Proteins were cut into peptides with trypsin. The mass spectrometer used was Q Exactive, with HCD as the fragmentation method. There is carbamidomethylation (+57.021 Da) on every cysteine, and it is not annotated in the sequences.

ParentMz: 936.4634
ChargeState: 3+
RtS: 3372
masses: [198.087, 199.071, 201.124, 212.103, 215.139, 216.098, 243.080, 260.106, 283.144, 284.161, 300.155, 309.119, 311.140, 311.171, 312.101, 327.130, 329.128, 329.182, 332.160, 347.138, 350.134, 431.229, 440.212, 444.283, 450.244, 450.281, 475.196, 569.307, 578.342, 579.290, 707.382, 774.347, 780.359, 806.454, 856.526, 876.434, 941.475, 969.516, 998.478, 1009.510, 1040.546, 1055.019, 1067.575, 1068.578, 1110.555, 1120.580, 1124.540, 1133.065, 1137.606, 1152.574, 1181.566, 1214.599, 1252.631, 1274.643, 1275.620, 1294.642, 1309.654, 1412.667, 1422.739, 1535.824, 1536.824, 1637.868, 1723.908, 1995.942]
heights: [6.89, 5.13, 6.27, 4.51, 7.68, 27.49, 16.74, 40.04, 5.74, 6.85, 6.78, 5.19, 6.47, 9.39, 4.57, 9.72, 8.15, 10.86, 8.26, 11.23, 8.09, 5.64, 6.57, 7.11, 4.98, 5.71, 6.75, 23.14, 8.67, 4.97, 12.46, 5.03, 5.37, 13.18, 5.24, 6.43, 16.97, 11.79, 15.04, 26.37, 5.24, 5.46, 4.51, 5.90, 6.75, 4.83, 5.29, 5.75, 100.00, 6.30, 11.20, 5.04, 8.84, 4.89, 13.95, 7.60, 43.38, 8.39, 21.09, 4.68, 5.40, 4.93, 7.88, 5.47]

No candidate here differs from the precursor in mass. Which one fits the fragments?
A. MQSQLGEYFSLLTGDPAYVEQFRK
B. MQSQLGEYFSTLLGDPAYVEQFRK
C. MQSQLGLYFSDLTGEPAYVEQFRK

MQSQLGEYFSTLLGDPAYVEQFRK, choice B. Tally of matched b and y ions: 17 for A, 19 for B and 13 for C.

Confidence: 99%
Matched peaks:
  450.28 y3
  578.34 y4
  707.38 y5
  806.45 y6
  969.52 y7
  1040.55 y8
  1137.61 y9
  569.31 y9²⁺
  1252.63 y10
  1309.65 y11
  1422.74 y12
  1535.82 y13
  1723.91 y15
  1110.56 y19²⁺
  1274.64 y22²⁺
  260.11 b2
  347.14 b3
  475.20 b4
  774.35 b7
  1120.58 y9-NH3
  243.08 b2-NH3
  329.13 b3-H2O
  198.09 int(QS-H2O)
  215.14 int(TL)
  216.10 int(QS)
  283.14 int(YF-CO)
  300.16 int(LGE)
  311.14 int(YF)
  311.17 int(SQL-H2O)
  329.18 int(SQL)
  332.16 int(PAY)
  350.13 int(GEY)
  431.23 int(PAYV)
  1536.82 y13 M+1